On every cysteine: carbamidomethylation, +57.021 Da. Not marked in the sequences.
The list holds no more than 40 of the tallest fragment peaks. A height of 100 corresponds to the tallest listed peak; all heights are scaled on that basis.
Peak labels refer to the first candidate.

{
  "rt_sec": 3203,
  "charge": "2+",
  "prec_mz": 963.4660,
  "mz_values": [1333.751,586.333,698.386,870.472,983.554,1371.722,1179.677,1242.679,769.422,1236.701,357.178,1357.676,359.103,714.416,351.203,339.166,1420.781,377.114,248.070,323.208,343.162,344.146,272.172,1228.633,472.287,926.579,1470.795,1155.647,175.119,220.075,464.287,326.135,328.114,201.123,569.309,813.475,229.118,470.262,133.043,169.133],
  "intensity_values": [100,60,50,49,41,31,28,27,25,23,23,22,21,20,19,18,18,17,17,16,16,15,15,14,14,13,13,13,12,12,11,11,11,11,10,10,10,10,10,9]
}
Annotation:
- 175.12: y1+
- 272.17: y2+
- 472.29: y4+
- 698.39: y6+
- 769.42: y7+
- 870.47: y8+
- 983.55: y9+
- 1179.68: y11+
- 1236.70: y12+
- 1333.75: y13+
- 1420.78: y14+
- 248.07: b2+
- 377.11: b3+
- 359.10: b3-H2O+
- 133.04: a1+
- 220.08: a2+
- 201.12: int. SL
- 339.17: int. SPGP
- 351.20: int. PGPV
- 464.29: int. PGPVL
Rank 1: CSEESPGPVLTAPESLPR (very strong)
Theoretical neutral mass: 1924.9200 Da
Mass error: -1.3 ppm
Matched intensity: 59%
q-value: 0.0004
From protein: Pulmonary surfactant-associated protein B (SFTPB, A0A6J2FIS9)
Precursor neutral mass: 1924.917 Da

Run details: The sample is from Zalophus californianus. Conditions of this sample: material: plasma, undepleted. The enzyme used for digestion was trypsin. Acquisition was done on Orbitrap Fusion Lumos.